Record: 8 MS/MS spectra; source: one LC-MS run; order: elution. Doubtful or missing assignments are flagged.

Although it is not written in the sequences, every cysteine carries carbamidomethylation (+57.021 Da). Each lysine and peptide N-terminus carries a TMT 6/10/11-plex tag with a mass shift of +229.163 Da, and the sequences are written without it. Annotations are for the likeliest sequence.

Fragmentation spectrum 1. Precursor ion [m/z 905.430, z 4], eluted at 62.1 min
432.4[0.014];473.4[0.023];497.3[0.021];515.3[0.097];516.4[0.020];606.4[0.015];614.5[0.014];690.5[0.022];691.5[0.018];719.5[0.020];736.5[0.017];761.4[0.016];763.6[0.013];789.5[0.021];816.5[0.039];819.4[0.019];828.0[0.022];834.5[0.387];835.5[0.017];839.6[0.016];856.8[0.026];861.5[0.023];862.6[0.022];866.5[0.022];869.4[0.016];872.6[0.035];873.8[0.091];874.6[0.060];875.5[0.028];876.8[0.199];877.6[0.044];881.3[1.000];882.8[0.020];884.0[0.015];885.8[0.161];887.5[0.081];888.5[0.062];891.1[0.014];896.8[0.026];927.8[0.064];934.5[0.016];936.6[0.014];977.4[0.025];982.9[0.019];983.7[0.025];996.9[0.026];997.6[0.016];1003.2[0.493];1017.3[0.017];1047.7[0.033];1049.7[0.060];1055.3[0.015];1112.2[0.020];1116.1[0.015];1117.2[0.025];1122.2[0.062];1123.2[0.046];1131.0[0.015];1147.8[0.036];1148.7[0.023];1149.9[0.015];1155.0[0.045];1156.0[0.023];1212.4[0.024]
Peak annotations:
473.4,y2
515.3,b3-H3PO4
516.4,b3-H3PO4 iso1
690.5,y4
828.0,b10 2+
881.3,prec-H3PO4 4+
887.5,b12-H3PO4 2+
1003.2,y20 3+
1047.7,y14 2+
1112.2,y15 2+
Candidate: ESS[+79.9663]PEKEAEEGCPEKESEEGCPK (likely); alternatively ES[+79.9663]SPEKEAEEGCPEKESEEGCPK (unlikely)
Source protein: 17S U2 SnRNP complex component HTATSF1 (HTATSF1, O43719)

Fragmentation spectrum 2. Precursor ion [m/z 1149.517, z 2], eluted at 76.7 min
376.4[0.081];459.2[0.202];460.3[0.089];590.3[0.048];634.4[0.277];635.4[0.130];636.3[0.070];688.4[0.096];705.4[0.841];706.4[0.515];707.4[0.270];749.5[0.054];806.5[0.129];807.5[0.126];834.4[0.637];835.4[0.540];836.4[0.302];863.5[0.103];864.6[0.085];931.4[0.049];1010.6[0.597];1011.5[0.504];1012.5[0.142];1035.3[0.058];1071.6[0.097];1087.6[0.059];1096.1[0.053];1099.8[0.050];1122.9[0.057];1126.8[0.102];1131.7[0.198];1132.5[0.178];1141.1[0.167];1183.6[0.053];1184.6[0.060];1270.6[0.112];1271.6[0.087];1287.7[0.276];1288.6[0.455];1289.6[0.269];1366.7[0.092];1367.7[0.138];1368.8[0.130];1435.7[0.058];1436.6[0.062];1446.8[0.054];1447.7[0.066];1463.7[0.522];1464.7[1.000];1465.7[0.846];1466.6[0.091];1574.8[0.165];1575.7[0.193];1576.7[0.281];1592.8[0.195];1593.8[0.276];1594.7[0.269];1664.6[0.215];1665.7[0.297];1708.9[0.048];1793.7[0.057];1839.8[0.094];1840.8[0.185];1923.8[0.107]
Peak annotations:
376.4,y1
459.2,b2
590.3,b3
634.4,y3
635.4,y3 iso1
688.4,b4-NH3
705.4,b4
749.5,y4
806.5,y5
834.4,b5
863.5,y6
931.4,b6
1010.6,y7
1087.6,a8
1270.6,b10-NH3
1271.6,b10-NH3 iso1
1287.7,b10
1366.7,y11
1446.8,y12-NH3
1463.7,y12
1574.8,y13-H2O
1575.7,y13-NH3
1592.8,y13
Candidate: NDMDEPPSGDFGGDEEK at M+1 (probable)
Elemental formula: C90[13C]8H147N21[15N]2O38S
Source protein: Chromodomain-helicase-DNA-binding protein 4 (CHD4, Q14839)

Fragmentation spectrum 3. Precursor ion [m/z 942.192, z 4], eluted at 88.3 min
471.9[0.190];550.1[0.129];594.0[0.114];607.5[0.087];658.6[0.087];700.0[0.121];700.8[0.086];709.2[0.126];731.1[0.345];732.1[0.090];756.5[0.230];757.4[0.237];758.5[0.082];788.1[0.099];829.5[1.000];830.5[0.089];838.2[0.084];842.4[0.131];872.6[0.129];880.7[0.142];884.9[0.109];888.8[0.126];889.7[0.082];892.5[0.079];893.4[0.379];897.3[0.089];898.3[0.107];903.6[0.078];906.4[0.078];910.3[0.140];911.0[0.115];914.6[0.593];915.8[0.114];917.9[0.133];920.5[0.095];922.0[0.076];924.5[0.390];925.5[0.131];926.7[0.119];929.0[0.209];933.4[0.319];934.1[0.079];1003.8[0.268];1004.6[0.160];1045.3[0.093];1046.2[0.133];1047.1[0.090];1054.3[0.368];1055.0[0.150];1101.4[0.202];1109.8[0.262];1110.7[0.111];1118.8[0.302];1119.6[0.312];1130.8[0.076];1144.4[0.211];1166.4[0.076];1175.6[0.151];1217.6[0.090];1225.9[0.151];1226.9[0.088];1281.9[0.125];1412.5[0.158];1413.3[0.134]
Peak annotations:
471.9,y6 2+
550.1,y7 2+
607.5,y8 2+
731.1,y10 2+
757.4,b5
758.5,b5 iso1
872.6,b6
880.7,b14 2+
903.6,y21 3+
924.5,y6-H2O
925.5,y6-H2O iso1
929.0,b15-H2O 2+
1003.8,y15 2+ or y24 3+
1046.2,b17 2+
1054.3,y16 2+
1118.8,y17 2+
1225.9,y19 2+
1412.5,b23 2+
Candidate: ADNNIDANEETLETDDTTICSDRPPENEK at M+1 (possible); alternatively ADNNIDANEETLETDDTTICSDRPPEN[+0.9840]EK (unlikely)

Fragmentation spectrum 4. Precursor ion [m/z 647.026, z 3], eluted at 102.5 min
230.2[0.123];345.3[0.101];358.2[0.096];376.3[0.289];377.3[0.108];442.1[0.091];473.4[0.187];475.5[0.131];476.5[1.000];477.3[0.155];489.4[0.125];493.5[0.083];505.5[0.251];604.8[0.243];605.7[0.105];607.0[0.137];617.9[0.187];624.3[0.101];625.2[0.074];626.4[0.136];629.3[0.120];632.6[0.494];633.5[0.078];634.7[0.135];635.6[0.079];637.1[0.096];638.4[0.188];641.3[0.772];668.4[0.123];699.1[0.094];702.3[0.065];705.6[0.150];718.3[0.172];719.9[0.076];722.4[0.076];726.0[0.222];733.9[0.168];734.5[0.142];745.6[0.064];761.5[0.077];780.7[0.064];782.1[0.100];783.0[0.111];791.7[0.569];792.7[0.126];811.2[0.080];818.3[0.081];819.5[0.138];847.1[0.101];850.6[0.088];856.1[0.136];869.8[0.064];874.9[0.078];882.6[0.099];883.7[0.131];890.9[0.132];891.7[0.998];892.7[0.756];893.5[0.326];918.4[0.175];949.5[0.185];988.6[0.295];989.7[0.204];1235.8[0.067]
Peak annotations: nothing assigned
Candidate: no confident match

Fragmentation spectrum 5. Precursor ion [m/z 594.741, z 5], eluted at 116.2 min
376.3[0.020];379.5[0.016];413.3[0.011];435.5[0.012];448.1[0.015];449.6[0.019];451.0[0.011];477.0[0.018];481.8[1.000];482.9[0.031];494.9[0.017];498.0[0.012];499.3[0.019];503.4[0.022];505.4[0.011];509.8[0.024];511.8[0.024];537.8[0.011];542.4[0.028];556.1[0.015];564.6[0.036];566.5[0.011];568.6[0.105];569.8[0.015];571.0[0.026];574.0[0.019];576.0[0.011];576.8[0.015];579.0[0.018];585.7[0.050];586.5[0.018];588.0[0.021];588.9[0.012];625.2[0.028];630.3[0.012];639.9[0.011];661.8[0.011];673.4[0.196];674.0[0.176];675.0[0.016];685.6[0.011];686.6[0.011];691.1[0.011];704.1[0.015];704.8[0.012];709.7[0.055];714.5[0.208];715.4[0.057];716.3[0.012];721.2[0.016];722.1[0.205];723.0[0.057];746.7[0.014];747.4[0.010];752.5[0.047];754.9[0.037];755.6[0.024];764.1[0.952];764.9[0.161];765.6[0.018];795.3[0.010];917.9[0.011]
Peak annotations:
511.8,y6 2+
568.6,y7 2+ or b4-H2O
673.4,y9 2+
714.5,b11 2+
722.1,y10 2+
764.1,b12 2+
Candidate: GVISEQGLREEVPPILQHHMLK at M+1 (confident)
Elemental formula: C127[13C]8H224N34[15N]2O36S
Source protein: Nucleolar pre-ribosomal-associated protein 1 (URB1, O60287)

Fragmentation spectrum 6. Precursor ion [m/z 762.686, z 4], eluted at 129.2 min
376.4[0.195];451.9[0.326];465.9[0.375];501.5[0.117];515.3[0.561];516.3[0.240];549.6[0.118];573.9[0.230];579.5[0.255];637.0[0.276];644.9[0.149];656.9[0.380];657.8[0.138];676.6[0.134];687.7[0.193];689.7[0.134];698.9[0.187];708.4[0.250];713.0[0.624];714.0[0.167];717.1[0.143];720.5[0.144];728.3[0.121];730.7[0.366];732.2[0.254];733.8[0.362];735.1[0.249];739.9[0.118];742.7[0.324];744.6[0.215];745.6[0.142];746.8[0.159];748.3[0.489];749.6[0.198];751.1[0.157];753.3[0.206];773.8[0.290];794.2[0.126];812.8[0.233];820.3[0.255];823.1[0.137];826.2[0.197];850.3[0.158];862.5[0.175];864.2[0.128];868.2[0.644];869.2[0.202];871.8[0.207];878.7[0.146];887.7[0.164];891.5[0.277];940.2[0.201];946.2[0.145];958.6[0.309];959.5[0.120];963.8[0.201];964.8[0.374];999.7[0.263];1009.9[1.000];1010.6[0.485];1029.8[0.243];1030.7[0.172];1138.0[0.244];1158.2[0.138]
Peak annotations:
465.9,b4 2+
515.3,b5 2+
637.0,y11 2+
656.9,b7 2+
751.1,y13 2+
868.2,y15 2+
958.6,b21 3+
1009.9,y17 2+
1029.8,b5
Candidate: FKPVVPWPHVEGVEVDLESIRR at M+1 (likely)

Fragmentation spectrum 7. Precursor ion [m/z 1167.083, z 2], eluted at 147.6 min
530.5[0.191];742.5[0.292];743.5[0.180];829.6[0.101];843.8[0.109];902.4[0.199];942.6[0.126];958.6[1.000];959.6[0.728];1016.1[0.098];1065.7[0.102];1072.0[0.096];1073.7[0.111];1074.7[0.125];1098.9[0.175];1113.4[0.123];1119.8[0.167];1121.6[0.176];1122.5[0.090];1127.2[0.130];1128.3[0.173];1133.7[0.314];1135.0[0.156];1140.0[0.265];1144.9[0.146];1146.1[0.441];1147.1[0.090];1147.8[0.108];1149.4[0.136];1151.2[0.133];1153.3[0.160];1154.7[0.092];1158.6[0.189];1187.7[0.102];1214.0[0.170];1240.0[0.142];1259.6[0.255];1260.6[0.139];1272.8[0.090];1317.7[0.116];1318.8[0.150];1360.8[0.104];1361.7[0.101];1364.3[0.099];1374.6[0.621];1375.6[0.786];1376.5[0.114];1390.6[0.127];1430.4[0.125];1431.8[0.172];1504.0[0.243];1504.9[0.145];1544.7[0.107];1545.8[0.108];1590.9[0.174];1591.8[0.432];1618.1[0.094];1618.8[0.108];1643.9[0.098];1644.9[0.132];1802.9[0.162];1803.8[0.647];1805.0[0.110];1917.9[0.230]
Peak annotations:
530.5,b2
742.5,b4
743.5,b4 iso1
902.4,b5
958.6,y9
959.6,y9 iso1
1073.7,y10
1259.6,b8
1260.6,b8 iso1
1317.7,y12
1374.6,b9
1431.8,b10
1544.7,b11
1545.8,b11 iso1
1590.9,y14
1643.9,b12
1802.9,y16
Candidate: WNPDCLMIDGLVSQLGER at M+1 (probable); alternatively WNPDCLMIDGLVSQ[+0.9840]LGER (unlikely)
Elemental formula: C98[13C]4H163N26[15N]O31S2
Source protein: Protein ELYS (AHCTF1, Q8WYP5)

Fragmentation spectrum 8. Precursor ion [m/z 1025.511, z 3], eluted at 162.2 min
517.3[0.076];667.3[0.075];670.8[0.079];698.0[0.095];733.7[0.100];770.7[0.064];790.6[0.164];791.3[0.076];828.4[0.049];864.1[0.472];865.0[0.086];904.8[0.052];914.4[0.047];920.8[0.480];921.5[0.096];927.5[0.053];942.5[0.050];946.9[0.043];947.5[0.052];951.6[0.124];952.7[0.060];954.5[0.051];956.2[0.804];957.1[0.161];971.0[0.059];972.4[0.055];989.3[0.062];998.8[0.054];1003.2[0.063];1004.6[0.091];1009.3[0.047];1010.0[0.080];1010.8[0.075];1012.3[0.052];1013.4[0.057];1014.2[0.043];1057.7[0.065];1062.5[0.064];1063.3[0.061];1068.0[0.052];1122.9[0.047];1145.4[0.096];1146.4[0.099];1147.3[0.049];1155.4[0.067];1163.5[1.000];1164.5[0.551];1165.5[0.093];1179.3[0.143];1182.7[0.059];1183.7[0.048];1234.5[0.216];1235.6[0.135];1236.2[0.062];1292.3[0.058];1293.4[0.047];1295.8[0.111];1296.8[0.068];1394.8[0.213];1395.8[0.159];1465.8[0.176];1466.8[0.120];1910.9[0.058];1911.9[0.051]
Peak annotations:
667.3,y5
698.0,b10 2+
733.7,b11 2+
790.6,b13 2+
864.1,b14 2+
920.8,b15 2+
954.5,b6
956.2,b16 2+
1003.2,y20 2+
1004.6,b17 2+
1009.3,y9
1145.4,y11-H2O
1163.5,y11
1164.5,y11 iso1
1182.7,b8
1183.7,b8 iso1
1234.5,y12
1235.6,y12 iso1
1295.8,b9
1394.8,b10
1395.8,b10 iso1
1465.8,b11
1466.8,b11 iso1
1910.9,b16
1911.9,b16 iso1
Candidate: YAETLFDILVAGGM[+15.9949]LAPGGTLADDMMR at M+1 (probable)
Elemental formula: C132[13C]4H218N31[15N]O42S3
Source protein: eIF5-mimic protein 2 (BZW1, Q7L1Q6)

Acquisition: The sample material stems from Homo sapiens. Protein digestion was performed with trypsin. Data were collected with CID fragmentation on Orbitrap Fusion Lumos. Fragments were measured at unit resolution, so match them within 0.5 m/z.